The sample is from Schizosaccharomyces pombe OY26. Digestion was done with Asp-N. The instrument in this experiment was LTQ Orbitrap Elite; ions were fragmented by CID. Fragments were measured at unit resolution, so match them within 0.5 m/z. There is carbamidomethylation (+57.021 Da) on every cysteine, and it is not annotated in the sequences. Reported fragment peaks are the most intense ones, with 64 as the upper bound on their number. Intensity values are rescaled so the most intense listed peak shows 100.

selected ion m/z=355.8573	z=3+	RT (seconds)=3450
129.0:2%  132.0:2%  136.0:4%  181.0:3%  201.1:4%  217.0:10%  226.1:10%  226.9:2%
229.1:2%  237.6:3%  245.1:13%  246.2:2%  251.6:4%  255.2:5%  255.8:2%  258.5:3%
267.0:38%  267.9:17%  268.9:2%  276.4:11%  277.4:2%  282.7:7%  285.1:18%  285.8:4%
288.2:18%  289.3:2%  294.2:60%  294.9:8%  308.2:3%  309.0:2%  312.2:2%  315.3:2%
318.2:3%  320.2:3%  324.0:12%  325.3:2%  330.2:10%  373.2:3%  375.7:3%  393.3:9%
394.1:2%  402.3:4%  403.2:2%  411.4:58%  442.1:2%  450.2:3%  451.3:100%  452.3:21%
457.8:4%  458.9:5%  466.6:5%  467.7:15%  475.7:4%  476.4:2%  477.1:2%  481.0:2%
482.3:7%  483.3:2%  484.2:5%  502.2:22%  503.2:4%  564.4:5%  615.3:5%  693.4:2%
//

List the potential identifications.
DEKEIYRI, probability 0.99

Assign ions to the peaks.
| m/z | ion |
|---|---|
| 288.2 | y2 |
| 451.3 | y3 |
| 226.1 | y3²⁺ |
| 564.4 | y4 |
| 282.7 | y4²⁺ |
| 411.4 | y6²⁺ |
| 475.7 | y7²⁺ |
| 245.1 | b2 |
| 373.2 | b3 |
| 502.2 | b4 |
| 251.6 | b4²⁺ |
| 615.3 | b5 |
| 308.2 | b5²⁺ |
| 467.7 | b7²⁺ |
| 484.2 | b4-H2O |
| 217.0 | a2 |
| 136.0 | imm Y |
| 452.3 | y3 13C |
| 503.2 | b4 13C |

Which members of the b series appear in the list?
b2, b3, b4, b5 and b7.

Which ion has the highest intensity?
m/z 451.3 is due to y3, that is, the last 3 residues (YRI), charge 1+.